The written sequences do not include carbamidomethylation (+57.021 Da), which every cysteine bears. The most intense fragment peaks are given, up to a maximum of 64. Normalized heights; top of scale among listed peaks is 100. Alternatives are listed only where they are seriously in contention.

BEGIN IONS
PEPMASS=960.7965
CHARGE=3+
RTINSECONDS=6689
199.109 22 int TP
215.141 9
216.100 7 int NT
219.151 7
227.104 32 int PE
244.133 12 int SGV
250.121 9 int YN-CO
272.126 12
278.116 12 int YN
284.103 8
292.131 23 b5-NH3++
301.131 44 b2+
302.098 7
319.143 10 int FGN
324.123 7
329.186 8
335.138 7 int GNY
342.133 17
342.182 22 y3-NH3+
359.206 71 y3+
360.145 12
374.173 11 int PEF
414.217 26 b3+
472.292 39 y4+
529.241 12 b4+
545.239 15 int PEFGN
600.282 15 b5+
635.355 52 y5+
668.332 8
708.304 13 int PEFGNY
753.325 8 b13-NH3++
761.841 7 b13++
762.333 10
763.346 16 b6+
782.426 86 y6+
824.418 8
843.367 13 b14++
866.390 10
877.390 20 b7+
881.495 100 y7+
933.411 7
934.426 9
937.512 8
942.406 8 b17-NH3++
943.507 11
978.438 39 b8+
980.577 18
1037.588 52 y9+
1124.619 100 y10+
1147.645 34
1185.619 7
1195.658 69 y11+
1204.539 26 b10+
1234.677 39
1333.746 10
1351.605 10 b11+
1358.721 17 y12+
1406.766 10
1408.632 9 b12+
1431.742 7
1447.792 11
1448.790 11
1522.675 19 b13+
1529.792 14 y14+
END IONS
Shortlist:
  YHLN[Deamidated]AYNTPEFGNYASGVVFYLPSR, 0.99
Modifications: deamidation on N4; Monoisotopic mass: 2879.3555 Da; Matched intensity: 78%; Bond coverage: 19 of 24; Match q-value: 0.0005; Residues the ladder does not order: Y1-H2, P9-E10, G17-V18, P23-R25

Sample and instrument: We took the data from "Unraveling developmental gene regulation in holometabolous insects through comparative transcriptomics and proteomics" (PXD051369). Sample organism: Bombyx mori. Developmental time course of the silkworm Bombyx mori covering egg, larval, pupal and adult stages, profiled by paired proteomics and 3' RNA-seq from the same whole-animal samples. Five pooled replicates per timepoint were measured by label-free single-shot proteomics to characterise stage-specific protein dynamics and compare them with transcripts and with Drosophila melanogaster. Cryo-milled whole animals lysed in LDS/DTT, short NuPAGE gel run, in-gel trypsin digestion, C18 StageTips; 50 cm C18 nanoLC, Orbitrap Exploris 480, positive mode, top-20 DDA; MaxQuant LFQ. Sample details: material: whole animal; time: egg, freshly laid (white); stage: egg. The protease used was trypsin. MS/MS on Orbitrap Exploris 480, fragmentation by HCD.